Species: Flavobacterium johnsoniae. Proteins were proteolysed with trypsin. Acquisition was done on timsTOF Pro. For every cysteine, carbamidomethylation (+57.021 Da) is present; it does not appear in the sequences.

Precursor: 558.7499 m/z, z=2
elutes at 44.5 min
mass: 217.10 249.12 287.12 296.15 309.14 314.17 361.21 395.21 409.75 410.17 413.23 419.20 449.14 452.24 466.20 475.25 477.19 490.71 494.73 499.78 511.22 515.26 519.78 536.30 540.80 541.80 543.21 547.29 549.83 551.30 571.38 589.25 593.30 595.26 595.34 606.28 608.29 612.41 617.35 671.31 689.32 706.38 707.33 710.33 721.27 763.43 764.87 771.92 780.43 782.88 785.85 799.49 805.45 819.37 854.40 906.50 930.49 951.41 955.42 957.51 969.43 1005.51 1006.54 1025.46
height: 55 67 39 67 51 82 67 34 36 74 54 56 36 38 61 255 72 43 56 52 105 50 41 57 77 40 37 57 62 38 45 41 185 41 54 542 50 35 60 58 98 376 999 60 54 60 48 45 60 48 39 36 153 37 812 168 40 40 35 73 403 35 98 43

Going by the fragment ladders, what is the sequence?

The 2+ precursor at m/z 558.7499 corresponds to a neutral mass of 1115.485 Da.

The y series goes from the C-terminus, and its starting value is water plus a proton (19.018):
y? 475.25: +456.23 = an unread stretch
y? 606.28: +131.03 = M
y? 707.33: +101.05 = T
y? 854.40: +147.07 = F
y? 969.43: +115.03 = D
Taking the last y ion from MH+ leaves 147.06 = F

b ladder as read from the N-terminus, with a proton (1.007) as the base:
b? 410.17: +409.16 = an unread stretch
b? 511.22: +101.05 = T

Reading, N- to C-terminus: FDFTM{456.23} (unresolved stretches are given as masses).

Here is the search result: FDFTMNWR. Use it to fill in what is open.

Gap 456.23 -> NWR (456.223)
Its calculated mass is 1115.486 Da, and the precursor gives 1115.485.

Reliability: 0.99
Peak labels: [(475.25, "y3+"), (606.28, "y4+"), (707.33, "y5+"), (854.40, "y6+"), (969.43, "y7+"), (410.17, "b3+"), (511.22, "b4+"), (589.25, "y4-NH3+"), (689.32, "y5-H2O+"), (419.20, "y6-NH3++"), (951.41, "y7-H2O+"), (249.12, "internal-FT")]